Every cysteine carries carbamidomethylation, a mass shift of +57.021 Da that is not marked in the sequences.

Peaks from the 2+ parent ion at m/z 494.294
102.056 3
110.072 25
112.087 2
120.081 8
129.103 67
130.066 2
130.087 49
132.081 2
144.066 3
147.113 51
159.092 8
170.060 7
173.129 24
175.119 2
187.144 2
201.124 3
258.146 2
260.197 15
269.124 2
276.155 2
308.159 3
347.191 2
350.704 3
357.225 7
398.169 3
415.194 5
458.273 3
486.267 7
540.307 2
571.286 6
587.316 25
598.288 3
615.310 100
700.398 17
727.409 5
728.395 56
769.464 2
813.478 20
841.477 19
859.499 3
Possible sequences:
1. TVREEILK, probability 80%
2. LSREELLK, probability 20%
Precursor neutral mass: 986.573 Da
Annotated peaks for the first candidate: 147.11 y1 | 260.20 y2 | 201.12 b2 | 357.23 b3 | 486.27 b4 | 615.31 b5 | 308.16 b5 2+ | 728.40 b6 | 841.48 b7 | 129.10 y1-H2O | 130.09 y1-NH3 | 769.46 y6-H2O | 598.29 b5-NH3 | 173.13 a2 | 458.27 a4 | 587.32 a5 | 700.40 a6 | 415.19 internal REE | 102.06 imm(E) | 112.09 imm(R-NH3)

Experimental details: This one is from Homo sapiens. Enzyme: trypsin. MS2 spectra: HCD, acquired on Q Exactive.